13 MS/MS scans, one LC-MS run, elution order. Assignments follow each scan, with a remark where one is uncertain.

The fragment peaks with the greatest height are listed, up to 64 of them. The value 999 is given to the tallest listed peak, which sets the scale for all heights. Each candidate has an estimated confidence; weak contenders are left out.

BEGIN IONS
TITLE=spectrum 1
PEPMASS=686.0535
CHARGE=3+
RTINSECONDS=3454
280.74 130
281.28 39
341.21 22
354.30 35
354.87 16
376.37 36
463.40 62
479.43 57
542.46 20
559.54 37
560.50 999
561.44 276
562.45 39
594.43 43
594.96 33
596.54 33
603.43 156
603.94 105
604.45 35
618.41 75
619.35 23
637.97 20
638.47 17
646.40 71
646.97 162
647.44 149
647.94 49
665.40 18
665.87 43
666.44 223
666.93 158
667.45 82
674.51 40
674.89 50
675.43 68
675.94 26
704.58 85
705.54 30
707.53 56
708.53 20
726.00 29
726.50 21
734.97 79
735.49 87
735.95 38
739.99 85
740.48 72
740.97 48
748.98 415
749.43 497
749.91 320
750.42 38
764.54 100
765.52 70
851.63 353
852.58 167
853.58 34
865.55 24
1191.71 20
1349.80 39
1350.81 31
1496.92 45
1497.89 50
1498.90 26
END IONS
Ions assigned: 376.37 (y1), 463.40 (y2), 560.50 (y3), 280.74 (y3^2+), 707.53 (y4), 354.30 (y4^2+), 764.54 (y5), 865.55 (y6), 603.43 (y9^2+), 704.58 (b4), 851.63 (b5), 1191.71 (b8), 596.54 (b8^2+), 646.97 (b9^2+), 1349.80 (b10), 675.43 (b10^2+), 1496.92 (b11), 748.98 (b11^2+), 594.43 (y9-18^2+), 637.97 (b9-18^2+), 666.44 (b10-18^2+), 739.99 (b11-18^2+), 561.44 (y3 13C), 705.54 (b4 13C), 708.53 (y4 13C), 852.58 (b5 13C), 1350.81 (b10 13C), 1497.89 (b11 13C)
Hits:
- (tmt)-TLFLFPN(deam)QTGFPSK(tmt) - 0.65
- (tmt)-TLFLFPNQ(deam)TGFPSK(tmt) - 0.30
Too few site-determining ions to place the modification firmly.

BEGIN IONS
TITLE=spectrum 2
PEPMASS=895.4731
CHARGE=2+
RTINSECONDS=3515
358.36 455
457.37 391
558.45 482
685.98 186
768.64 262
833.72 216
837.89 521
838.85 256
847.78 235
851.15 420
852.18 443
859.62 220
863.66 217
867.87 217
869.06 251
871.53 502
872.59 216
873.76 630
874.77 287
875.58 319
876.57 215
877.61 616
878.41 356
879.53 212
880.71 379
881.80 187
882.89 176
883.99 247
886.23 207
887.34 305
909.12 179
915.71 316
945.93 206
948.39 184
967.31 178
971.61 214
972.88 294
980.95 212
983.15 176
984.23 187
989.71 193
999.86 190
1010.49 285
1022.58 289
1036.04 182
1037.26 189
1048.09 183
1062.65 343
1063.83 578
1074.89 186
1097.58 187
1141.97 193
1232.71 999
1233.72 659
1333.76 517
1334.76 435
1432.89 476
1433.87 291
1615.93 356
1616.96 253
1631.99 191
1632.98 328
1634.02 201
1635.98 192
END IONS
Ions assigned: 875.58 (y6), 1022.58 (y7), 1232.71 (y9), 1333.76 (y10), 1432.89 (y11), 358.36 (b1), 457.37 (b2), 558.45 (b3), 768.64 (b5), 915.71 (b6), 1062.65 (b7), 1615.93 (b11), 876.57 (y6 13C), 1233.72 (y9 13C), 1334.76 (y10 13C), 1433.87 (y11 13C), 1616.96 (b11 13C)
Hits:
- (tmt)-QVTPLFFYFQN(deam)R - 0.80
- (tmt)-QVTPLFFYFQ(deam)NR - 0.20
Too few site-determining ions to place the modification firmly.

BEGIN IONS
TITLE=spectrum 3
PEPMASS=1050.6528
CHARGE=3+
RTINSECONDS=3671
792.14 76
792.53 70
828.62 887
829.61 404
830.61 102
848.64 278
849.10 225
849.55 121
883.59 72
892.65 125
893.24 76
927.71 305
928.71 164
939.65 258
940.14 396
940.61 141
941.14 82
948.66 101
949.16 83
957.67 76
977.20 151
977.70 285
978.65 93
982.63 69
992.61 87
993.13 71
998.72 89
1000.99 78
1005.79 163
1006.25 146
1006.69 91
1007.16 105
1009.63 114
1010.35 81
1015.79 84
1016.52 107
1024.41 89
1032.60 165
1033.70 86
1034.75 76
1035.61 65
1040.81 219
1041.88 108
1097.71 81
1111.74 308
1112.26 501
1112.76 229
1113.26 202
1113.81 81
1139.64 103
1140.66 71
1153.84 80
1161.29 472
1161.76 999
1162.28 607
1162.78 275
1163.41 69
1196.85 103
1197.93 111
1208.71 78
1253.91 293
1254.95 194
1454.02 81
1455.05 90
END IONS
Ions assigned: 828.62 (y5), 927.71 (y6), 1040.81 (y7), 1196.85 (y9), 1253.91 (y10), 1454.02 (y12), 792.14 (b10^2+), 848.64 (b11^2+), 948.66 (b13^2+), 977.20 (b14^2+), 1005.79 (b15^2+), 1111.74 (b17^2+), 1161.29 (b18^2+), 982.63 (b5-17), 829.61 (y5 13C), 928.71 (y6 13C), 1041.88 (y7 13C), 1254.95 (y10 13C), 1455.05 (y12 13C)
Hits:
- (tmt)-IK(tmt)PTTLQVENISIGGVLVPLELK(tmt) isolated at M+1 - 0.50
- (tmt)-IK(tmt)PTTLQVEN(deam)ISIGGVLVPLELK(tmt) - 0.25
- (tmt)-IK(tmt)PTTLQ(deam)VENISIGGVLVPLELK(tmt) - 0.10

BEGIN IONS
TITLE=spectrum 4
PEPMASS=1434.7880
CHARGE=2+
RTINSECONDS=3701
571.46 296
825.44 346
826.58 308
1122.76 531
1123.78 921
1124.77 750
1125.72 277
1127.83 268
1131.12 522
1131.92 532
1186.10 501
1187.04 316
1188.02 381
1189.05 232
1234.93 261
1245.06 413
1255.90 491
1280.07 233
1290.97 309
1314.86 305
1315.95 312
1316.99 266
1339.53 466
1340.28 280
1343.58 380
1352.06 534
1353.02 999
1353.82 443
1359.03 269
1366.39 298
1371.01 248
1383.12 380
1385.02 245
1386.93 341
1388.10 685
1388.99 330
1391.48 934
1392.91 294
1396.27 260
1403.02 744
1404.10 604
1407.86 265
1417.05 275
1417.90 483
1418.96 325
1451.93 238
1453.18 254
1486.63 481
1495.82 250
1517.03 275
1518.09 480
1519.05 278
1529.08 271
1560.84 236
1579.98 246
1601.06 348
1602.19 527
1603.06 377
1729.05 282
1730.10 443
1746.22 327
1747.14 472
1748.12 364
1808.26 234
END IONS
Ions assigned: 825.44 (y5), 1122.76 (y8), 1352.06 (y10), 571.46 (b3), 1417.90 (b11), 1517.03 (b12), 1746.22 (b14), 1560.84 (y12-18), 1729.05 (b14-17), 1418.96 (b11 13C)
Hits:
- (tmt)-LLDFGSLSNLQVTQPTVGMNFK(tmt) isolated at M+1 - 0.30
- (tmt)-LLDFGSLSNLQVTQ(deam)PTVGMNFK(tmt) - 0.20
The extra dalton could be deamidation or an isotope peak.

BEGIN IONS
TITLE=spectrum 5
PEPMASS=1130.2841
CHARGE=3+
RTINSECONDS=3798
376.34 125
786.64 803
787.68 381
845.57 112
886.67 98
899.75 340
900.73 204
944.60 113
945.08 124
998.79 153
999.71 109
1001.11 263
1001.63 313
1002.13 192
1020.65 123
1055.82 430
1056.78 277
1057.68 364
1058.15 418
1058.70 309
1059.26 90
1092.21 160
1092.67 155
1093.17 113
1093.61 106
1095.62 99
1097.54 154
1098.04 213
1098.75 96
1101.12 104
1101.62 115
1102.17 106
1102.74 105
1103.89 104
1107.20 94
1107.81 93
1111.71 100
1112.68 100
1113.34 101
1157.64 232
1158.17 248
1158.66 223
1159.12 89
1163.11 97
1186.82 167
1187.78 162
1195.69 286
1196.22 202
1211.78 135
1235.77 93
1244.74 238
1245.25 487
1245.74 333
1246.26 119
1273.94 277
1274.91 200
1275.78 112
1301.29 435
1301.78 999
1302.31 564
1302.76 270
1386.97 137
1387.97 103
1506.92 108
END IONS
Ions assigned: 376.34 (y1), 786.64 (y5), 899.75 (y6), 998.79 (y7), 1055.82 (y8), 1186.82 (y9), 1273.94 (y10), 1386.97 (y11), 845.57 (b13^2+), 945.08 (b15^2+), 1001.63 (b16^2+), 1058.15 (b17^2+), 1101.62 (b18^2+), 1245.25 (b21^2+), 1301.78 (b22^2+), 1506.92 (b26^2+), 1092.67 (b18-18^2+), 1158.17 (b19-18^2+), 1195.69 (b20^2+ or a9), 787.68 (y5 13C), 900.73 (y6 13C), 999.71 (y7 13C), 1056.78 (y8 13C), 1274.91 (y10 13C), 1387.97 (y11 13C)
Hits:
- (tmt)-ALGNIC(cam)YDSHSLQ(deam)AQLISMGVIPTLVK(tmt) isolated at M+1 - 0.70
- (tmt)-ALGNIC(cam)YDSHSLQAQ(deam)LISMGVIPTLVK(tmt) isolated at M+1 - 0.15

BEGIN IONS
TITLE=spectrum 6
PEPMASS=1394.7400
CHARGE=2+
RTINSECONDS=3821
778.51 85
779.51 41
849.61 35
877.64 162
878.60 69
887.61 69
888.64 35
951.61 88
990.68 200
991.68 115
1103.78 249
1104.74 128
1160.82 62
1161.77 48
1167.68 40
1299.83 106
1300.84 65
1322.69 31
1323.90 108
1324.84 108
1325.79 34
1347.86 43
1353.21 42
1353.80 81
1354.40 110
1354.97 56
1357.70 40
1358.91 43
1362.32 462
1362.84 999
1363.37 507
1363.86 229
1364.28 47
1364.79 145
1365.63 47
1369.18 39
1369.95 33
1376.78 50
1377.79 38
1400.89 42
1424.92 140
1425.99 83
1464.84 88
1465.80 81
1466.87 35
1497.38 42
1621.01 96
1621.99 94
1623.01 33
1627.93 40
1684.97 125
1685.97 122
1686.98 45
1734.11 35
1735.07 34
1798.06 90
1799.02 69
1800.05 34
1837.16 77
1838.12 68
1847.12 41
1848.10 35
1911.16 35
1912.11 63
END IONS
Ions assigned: 951.61 (y8), 1167.68 (y10), 1464.84 (y13), 1627.93 (y14), 1684.97 (y15), 1798.06 (y16), 1911.16 (y17), 778.51 (b5), 877.64 (b6), 990.68 (b7), 1103.78 (b8), 1160.82 (b9), 1323.90 (b10), 1424.92 (b11), 1621.01 (b13), 1837.16 (b15), 849.61 (a6), 779.51 (b5 13C), 878.60 (b6 13C), 991.68 (b7 13C), 1104.74 (b8 13C), 1161.77 (b9 13C), 1324.84 (b10 13C), 1425.99 (b11 13C), 1465.80 (y13 13C), 1621.99 (b13 13C), 1685.97 (y15 13C), 1799.02 (y16 13C), 1838.12 (b15 13C)
Hits:
- (tmt)-FSLSNVILGYTPVTN(deam)ITSSIM(ox)QR isolated at M+1 - 0.90

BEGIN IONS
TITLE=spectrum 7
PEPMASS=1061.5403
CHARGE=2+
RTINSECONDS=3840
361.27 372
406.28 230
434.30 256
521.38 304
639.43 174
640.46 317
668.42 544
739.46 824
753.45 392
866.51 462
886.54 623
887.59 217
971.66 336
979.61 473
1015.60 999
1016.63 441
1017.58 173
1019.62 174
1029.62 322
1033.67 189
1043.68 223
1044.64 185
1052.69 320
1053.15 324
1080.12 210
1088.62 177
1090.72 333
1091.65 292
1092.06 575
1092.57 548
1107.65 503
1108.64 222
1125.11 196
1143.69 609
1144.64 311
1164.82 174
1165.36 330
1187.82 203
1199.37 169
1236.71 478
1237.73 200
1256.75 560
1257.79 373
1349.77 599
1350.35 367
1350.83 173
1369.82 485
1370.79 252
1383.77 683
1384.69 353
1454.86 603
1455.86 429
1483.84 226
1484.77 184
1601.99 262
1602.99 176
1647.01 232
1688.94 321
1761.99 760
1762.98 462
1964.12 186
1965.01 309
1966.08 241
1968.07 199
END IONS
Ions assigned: 361.27 (y3), 639.43 (y5), 753.45 (y6), 866.51 (y7), 979.61 (y8), 1107.65 (y9), 1236.71 (y10), 1383.77 (y11), 1454.86 (y12), 1601.99 (y13), 1688.94 (y14), 434.30 (b2), 521.38 (b3), 668.42 (b4), 739.46 (b5), 886.54 (b6), 1015.60 (b7), 1143.69 (b8), 1256.75 (b9), 1369.82 (b10), 1483.84 (b11), 1647.01 (b12), 1761.99 (b13), 406.28 (a2), 640.46 (a4), 1052.69 (p-18^2+), 887.59 (b6 13C), 1016.63 (b7 13C), 1108.64 (y9 13C), 1144.64 (b8 13C), 1237.73 (y10 13C), 1257.79 (b9 13C), 1370.79 (b10 13C), 1384.69 (y11 13C), 1455.86 (y12 13C), 1484.77 (b11 13C), 1602.99 (y13 13C), 1762.98 (b13 13C)
Hits:
- (tmt)-GFSFAFEQLLNYN(deam)VSR - 0.99

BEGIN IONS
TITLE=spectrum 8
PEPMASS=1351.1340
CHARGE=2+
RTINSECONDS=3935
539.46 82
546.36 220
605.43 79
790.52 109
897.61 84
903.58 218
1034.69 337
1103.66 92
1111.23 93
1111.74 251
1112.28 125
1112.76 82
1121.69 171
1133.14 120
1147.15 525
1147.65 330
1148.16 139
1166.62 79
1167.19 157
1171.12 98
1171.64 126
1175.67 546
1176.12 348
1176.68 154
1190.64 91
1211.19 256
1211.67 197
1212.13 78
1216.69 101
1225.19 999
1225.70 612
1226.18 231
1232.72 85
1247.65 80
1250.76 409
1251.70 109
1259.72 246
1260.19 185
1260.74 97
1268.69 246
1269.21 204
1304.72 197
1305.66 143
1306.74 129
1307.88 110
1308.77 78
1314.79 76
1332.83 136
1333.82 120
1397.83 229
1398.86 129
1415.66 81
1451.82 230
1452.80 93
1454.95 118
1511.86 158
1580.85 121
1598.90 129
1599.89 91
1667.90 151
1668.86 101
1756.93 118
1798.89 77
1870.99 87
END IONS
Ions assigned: 546.36 (y5), 1190.64 (y12), 1247.65 (y13), 1304.72 (y14), 1451.82 (y15), 1580.85 (y16), 1667.90 (y17), 1798.89 (y18), 1171.12 (y23^2+), 605.43 (b3), 790.52 (b5), 903.58 (b6), 1034.69 (b7), 1121.69 (b8), 1250.76 (b9), 1397.83 (b10), 1454.95 (b11), 1511.86 (b12), 1598.90 (b13), 1756.93 (b15), 1870.99 (b17), 1147.15 (b20^2+), 1175.67 (b21^2+), 1225.19 (b22^2+), 1268.69 (b23^2+), 1232.72 (b9-18), 1166.62 (b21-18^2+), 1103.66 (y11 or b8-18), 1251.70 (b9 13C), 1305.66 (y14 13C), 1398.86 (b10 13C), 1452.80 (y15 13C), 1599.89 (b13 13C), 1668.86 (y17 13C)
Hits:
- (tmt)-MPFGQLMSEFGGSGTGGWVHGVSF - 0.99

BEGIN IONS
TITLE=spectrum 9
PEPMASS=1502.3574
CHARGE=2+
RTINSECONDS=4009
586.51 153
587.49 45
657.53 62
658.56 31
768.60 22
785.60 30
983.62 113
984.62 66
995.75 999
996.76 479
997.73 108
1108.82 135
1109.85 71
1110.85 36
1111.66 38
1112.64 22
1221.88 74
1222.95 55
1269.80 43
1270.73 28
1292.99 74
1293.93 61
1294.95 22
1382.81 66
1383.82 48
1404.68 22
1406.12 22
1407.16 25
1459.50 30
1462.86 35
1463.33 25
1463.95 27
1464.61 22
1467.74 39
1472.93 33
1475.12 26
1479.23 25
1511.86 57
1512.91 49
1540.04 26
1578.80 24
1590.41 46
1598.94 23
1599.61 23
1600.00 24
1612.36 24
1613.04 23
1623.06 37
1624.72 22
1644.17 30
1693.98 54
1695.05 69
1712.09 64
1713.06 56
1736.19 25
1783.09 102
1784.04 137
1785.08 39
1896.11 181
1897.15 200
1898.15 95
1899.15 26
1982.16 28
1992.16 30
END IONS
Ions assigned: 586.51 (y3), 657.53 (y4), 785.60 (y5), 995.75 (y7), 1108.82 (y8), 1221.88 (y9), 1292.99 (y10), 1406.12 (y11), 983.62 (b6), 1111.66 (b7), 1269.80 (b9), 1382.81 (b10), 1511.86 (b11), 1598.94 (b12), 1712.09 (b13), 1783.09 (b14), 1896.11 (b15), 768.60 (y5-17), 1475.12 (y12-18), 1693.98 (b13-18), 1695.05 (b13-17), 1992.16 (b16-17), 587.49 (y3 13C), 658.56 (y4 13C), 984.62 (b6 13C), 996.76 (y7 13C), 1109.85 (y8 13C), 1112.64 (b7 13C), 1222.95 (y9 13C), 1270.73 (b9 13C), 1293.93 (y10 13C), 1383.82 (b10 13C), 1512.91 (b11 13C), 1713.06 (b13 13C), 1784.04 (b14 13C), 1897.15 (b15 13C)
Hits:
- (tmt)-FQIYSN(deam)QSALESLALIPLQAPLK(tmt) - 0.70
- (tmt)-FQ(deam)IYSNQSALESLALIPLQAPLK(tmt) - 0.20
Too few site-determining ions to place the modification firmly.

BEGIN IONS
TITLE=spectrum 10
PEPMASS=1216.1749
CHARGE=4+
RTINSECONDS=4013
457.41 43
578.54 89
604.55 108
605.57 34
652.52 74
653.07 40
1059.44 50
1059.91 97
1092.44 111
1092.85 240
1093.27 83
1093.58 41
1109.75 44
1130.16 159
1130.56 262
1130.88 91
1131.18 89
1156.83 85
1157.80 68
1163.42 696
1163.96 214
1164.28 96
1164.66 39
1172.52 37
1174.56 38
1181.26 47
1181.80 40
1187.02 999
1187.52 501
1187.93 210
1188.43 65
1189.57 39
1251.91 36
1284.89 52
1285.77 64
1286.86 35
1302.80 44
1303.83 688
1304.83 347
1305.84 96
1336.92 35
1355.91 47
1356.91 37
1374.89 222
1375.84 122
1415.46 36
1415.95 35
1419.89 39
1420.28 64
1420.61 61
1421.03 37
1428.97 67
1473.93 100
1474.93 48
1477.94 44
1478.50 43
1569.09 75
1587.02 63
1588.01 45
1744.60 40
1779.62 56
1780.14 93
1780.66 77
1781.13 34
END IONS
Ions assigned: 578.54 (y3), 1109.75 (y8), 1303.83 (y10), 652.52 (y10^2+), 1374.89 (y11), 1473.93 (y12), 1587.02 (y13), 1415.46 (y20^2+), 457.41 (b2), 604.55 (b3), 1156.83 (b8), 1284.89 (b9), 1355.91 (b10), 1092.44 (b22^3+), 1130.16 (b23^3+), 1163.42 (b24^3+), 1779.62 (b25^2+), 1187.02 (b25^3+), 1285.77 (y10-18), 605.57 (b3 13C), 1157.80 (b8 13C), 1304.83 (y10 13C), 1375.84 (y11 13C), 1474.93 (y12 13C), 1588.01 (y13 13C)
Hits:
- (tmt)-NLFPENLVQAC(cam)FQQIQTVTK(tmt)K(tmt)VLVAPPSEEAN(deam)TTK(tmt) isolated at M+1 - 0.55
- (tmt)-NLFPEN(deam)LVQAC(cam)FQQIQTVTK(tmt)K(tmt)VLVAPPSEEAN(deam)TTK(tmt) - 0.10
- (tmt)-NLFPENLVQAC(cam)FQ(deam)QIQTVTK(tmt)K(tmt)VLVAPPSEEAN(deam)TTK(tmt) - 0.05
- (tmt)-NLFPENLVQAC(cam)FQQIQ(deam)TVTK(tmt)K(tmt)VLVAPPSEEAN(deam)TTK(tmt) - 0.05

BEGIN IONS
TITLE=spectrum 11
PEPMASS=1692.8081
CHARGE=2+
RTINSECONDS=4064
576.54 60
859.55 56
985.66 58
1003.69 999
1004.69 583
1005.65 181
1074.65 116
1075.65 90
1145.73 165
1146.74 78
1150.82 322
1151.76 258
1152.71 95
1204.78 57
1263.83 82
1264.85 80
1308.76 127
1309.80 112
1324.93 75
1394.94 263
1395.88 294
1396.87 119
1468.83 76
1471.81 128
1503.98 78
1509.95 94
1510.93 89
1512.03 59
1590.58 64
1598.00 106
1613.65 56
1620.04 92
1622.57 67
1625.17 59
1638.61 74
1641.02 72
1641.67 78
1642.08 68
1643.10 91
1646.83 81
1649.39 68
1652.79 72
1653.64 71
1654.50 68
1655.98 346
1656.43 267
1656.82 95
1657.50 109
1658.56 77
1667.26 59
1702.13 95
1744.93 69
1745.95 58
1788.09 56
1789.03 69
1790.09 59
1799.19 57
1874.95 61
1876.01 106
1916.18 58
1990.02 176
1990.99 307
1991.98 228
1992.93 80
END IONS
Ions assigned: 576.54 (y3), 1150.82 (y8), 1263.83 (y9), 1394.94 (y10), 1509.95 (y11), 1641.02 (y12), 1788.09 (y13), 859.55 (b5), 1074.65 (b8), 1145.73 (b9), 1308.76 (b10), 1468.83 (b11), 1598.00 (b12), 1744.93 (b13), 1876.01 (b14), 1990.99 (b15), 1003.69 (y7 or b7), 1075.65 (b8 13C), 1146.74 (b9 13C), 1151.76 (y8 13C), 1264.85 (y9 13C), 1309.80 (b10 13C), 1510.93 (y11 13C), 1745.95 (b13 13C), 1789.03 (y13 13C), 1991.98 (b15 13C)
Hits:
- (tmt)-VEQLC(cam)SGAAYC(cam)Q(deam)FMDMLFPGC(cam)ISLK(tmt) - 0.55
- (tmt)-VEQLC(cam)SGAAYC(cam)QFMDMLFPGC(cam)ISLK(tmt) isolated at M+1 - 0.35
The extra dalton could be deamidation or an isotope peak.

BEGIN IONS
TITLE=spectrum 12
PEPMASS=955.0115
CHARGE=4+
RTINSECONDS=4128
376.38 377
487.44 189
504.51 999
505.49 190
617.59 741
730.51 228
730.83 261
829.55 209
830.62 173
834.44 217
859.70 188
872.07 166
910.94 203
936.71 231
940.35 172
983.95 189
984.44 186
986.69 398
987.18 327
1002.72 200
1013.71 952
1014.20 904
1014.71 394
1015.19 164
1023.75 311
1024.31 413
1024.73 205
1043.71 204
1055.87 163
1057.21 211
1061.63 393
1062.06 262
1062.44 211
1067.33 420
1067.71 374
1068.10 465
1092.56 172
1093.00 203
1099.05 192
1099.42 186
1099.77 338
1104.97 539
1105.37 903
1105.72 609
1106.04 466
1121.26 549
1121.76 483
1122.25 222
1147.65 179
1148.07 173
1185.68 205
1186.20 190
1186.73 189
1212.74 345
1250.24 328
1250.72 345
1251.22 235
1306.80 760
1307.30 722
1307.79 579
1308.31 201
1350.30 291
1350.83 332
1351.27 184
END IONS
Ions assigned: 376.38 (y1), 504.51 (y2), 617.59 (y3), 859.70 (y5), 1002.72 (b8), 1099.77 (b9), 940.35 (b16^2+), 1013.71 (b17^2+), 1057.21 (b18^2+), 1121.26 (b19^2+), 1185.68 (b20^2+), 1250.24 (b21^2+), 1306.80 (b22^2+), 487.44 (y2-17), 1043.71 (y7-17), 730.51 (y4 or y17^3+), 1350.30 (b23^2+ or y22-18^2+), 505.49 (y2 13C)
Hits:
- (tmt)-LTGLTSSIPDMILGHLFSQEELSGNSELIQK(tmt) isolated at M+1 - 0.45
- (tmt)-LTGLTSSIPDMILGHLFSQEELSGN(deam)SELIQK(tmt) - 0.30
- (tmt)-LTGLTSSIPDMILGHLFSQ(deam)EELSGNSELIQK(tmt) - 0.10

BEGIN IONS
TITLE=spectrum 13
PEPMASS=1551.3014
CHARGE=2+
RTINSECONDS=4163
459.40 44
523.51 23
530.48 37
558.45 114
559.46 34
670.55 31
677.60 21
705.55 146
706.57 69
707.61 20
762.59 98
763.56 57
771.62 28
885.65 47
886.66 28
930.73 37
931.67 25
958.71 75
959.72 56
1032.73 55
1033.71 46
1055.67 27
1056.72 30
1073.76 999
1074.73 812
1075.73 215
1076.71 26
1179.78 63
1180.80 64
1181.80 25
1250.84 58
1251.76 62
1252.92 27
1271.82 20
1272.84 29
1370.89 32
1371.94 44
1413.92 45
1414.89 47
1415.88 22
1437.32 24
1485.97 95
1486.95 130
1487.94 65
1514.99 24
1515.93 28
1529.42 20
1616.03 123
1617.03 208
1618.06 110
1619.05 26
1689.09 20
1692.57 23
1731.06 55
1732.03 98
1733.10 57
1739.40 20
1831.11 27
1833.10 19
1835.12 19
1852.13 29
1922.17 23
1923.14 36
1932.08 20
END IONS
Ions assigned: 523.51 (y2), 670.55 (y3), 771.62 (y4), 886.66 (y5), 1033.71 (y6), 1180.80 (y7), 1251.76 (y8), 1414.89 (y9), 1515.93 (y10), 1617.03 (y11), 1732.03 (y12), 1831.11 (y13), 1932.08 (y14), 1272.84 (y20^2+), 459.40 (b2), 558.45 (b3), 705.55 (b4), 762.59 (b5), 958.71 (b7), 1073.76 (b8), 1271.82 (b10), 1370.89 (b11), 1485.97 (b12), 1922.17 (b16), 1055.67 (b8-18), 1056.72 (b8-17), 1833.10 (b15-18), 530.48 (a3), 677.60 (a4), 930.73 (a7), 559.46 (b3 13C), 706.57 (b4 13C), 763.56 (b5 13C), 959.72 (b7 13C), 1074.73 (b8 13C), 1181.80 (y7 13C), 1252.92 (y8 13C), 1415.88 (y9 13C), 1618.06 (y11 13C), 1733.10 (y12 13C)
Hits:
- (tmt)-TQVFGPVDPTVN(deam)TTYAFFN(deam)TFFK(tmt) - 0.50
- (tmt)-TQVFGPVDPTVN(deam)TTYAFFNTFFK(tmt) isolated at M+1 - 0.45
The extra dalton could be deamidation or an isotope peak.

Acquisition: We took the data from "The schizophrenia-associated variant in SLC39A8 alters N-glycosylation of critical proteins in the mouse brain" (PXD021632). Species of origin: Mus musculus. The study asks whether the schizophrenia-associated A391T variant of the manganese transporter SLC39A8 changes protein N-glycosylation in the brain, using homozygous knock-in mice compared with wild type. Cortex N-glycopeptides from several mice were enriched, TMT-labelled, pooled and fractionated by high-pH reversed phase. These runs are fractions of one multiplexed pool. Recorded for this sample: material: cerebral cortex; time: adult; extract: N-glycopeptides (HILIC and multi-lectin enrichment, PNGase F deglycosylated); fraction: 15. The protease here was trypsin. For these measurements the instrument was Orbitrap Fusion Lumos and fragmentation was done by CID. Low-resolution MS/MS; allow 0.5 m/z on fragment masses.